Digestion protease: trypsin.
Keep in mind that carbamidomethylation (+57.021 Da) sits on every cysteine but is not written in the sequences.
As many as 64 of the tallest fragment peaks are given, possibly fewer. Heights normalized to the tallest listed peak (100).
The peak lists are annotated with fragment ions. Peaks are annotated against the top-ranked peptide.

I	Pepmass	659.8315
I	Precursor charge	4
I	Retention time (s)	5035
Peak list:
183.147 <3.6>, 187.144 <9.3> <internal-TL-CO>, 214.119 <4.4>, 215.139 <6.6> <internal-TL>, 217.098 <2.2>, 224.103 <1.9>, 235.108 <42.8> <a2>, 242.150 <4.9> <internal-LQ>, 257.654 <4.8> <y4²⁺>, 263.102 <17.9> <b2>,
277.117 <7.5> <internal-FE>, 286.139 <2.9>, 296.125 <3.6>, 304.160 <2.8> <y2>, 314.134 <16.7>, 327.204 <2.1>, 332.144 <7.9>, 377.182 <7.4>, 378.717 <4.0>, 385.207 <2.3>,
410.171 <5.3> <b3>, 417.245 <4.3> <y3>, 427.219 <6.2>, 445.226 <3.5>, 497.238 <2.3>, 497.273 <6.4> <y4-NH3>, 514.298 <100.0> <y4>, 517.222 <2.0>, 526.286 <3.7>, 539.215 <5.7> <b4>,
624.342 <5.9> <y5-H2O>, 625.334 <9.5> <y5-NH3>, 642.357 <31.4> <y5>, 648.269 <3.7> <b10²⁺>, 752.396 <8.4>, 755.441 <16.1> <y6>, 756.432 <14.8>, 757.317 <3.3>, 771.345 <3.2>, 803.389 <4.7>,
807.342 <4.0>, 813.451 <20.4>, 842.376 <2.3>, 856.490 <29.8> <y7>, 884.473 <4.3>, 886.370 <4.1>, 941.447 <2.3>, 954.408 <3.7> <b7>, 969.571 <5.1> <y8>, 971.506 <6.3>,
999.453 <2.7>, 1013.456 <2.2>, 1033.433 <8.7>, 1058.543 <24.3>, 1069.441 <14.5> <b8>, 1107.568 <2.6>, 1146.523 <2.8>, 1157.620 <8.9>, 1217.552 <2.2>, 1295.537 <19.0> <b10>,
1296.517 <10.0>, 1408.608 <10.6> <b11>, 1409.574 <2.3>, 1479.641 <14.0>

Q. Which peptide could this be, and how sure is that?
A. DFFEVCRDPEIASTLTLQPIER
Estimated confidence: very strong, 99%

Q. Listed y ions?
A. y2, y3, y4, y5, y6, y7 and y8.